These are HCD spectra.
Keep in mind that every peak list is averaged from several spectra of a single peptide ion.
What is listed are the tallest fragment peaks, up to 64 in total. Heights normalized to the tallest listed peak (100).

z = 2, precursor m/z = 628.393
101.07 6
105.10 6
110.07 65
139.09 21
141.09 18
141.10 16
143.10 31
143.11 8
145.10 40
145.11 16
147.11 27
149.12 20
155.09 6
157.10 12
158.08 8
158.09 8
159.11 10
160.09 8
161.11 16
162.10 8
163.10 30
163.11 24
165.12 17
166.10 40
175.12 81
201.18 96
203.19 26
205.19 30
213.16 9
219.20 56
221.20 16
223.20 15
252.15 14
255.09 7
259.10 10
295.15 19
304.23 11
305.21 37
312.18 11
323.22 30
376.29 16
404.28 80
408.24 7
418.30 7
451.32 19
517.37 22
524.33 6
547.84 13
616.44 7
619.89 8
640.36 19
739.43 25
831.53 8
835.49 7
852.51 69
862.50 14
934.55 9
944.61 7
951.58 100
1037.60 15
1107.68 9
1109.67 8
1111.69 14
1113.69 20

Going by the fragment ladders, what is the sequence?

For precursor m/z 628.393 and charge 2+: neutral mass 1254.771 Da.

Starting from water plus a proton (19.018), the y series reads from the C-terminus:
y1 175.12: +156.10 = R
y2 312.18: +137.06 = H
y ion 640.36: +328.18 = an open gap
y ion 739.43: +99.07 = V
y ion 852.51: +113.08 = L/I
Between the last y ion and the whole peptide (MH+): 403.27 = V with the terminal +304.21

b fragments, read from the N-terminus, starting with one proton (1.007):
b1 404.28: +403.27 = V with the terminal +304.21
b2 517.37: +113.09 = L/I
b3 616.44: +99.07 = V
b5 831.53: +215.09 = a gap that may be N + T, or Q + S (this step gives no order)
b6 944.61: +113.08 = L/I
(MH+ - H2O) less the final b ion: 293.16 = a gap that may be H + R (this step gives no order)

Sequence with mass gaps: (+304.21)-VLV{215.09}LHR. L is written for L/I.

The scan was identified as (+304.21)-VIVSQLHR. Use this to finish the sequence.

- SQ: calculated 215.091, observed 215.09
The peptide's calculated mass is 1254.772 Da.

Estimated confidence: 0.99
Ions assigned: 101.07 [Q immonium], 110.07 [H immonium], 158.09 [y1-NH3], 175.12 [y1], 295.15 [y2-NH3], 305.21 [tag ion], 312.18 [y2], 376.29 [a1], 404.28 [b1], 408.24 [y3-NH3], 517.37 [b2], 616.44 [b3], 619.89 [parent-NH3++], 640.36 [y5], 739.43 [y6], 831.53 [b5], 835.49 [y7-NH3], 852.51 [y7], 944.61 [b6]